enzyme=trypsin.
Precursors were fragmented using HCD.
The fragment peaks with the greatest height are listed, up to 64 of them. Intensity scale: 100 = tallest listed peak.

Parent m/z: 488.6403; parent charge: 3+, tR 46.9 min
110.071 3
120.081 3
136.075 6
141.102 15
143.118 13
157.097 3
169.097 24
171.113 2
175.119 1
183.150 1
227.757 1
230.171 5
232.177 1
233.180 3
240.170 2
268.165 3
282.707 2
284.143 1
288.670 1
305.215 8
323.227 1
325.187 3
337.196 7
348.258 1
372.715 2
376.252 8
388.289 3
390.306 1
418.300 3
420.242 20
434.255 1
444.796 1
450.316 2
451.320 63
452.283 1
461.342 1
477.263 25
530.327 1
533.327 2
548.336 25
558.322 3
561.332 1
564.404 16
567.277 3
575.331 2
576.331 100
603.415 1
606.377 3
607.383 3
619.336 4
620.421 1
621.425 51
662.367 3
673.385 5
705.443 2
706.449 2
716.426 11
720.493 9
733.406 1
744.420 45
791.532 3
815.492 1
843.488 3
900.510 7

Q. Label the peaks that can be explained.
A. 451.320 is y1, 564.404 is y2, 282.707 is y2²⁺, 621.425 is y3, 720.493 is y4, 791.532 is y5, 444.796 is y6²⁺, 420.242 is b1, 477.263 is b2, 576.331 is b3, 673.385 is b4, 744.420 is b5, 843.488 is b6, 900.510 is b7, 603.415 is y3-H2O, 558.322 is b3-H2O, 548.336 is a3, 716.426 is a5, 815.492 is a6, 141.102 is internal PA-CO, 143.118 is internal AV-CO, 157.097 is internal GV, 169.097 is internal PA, 171.113 is internal AV, 268.165 is internal VPA, 325.187 is internal GVPA, 305.215 is tag ion

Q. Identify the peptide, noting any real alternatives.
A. (+304.21)-N(+0.98)GVPAVGLK(+304.21)
Match confidence: 0.99

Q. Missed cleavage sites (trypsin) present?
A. Missed cleavages: none.

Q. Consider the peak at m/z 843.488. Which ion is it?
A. The peak at m/z 843.488 comes from b6, that is, the first 6 residues (NGVPAV), charge 1+.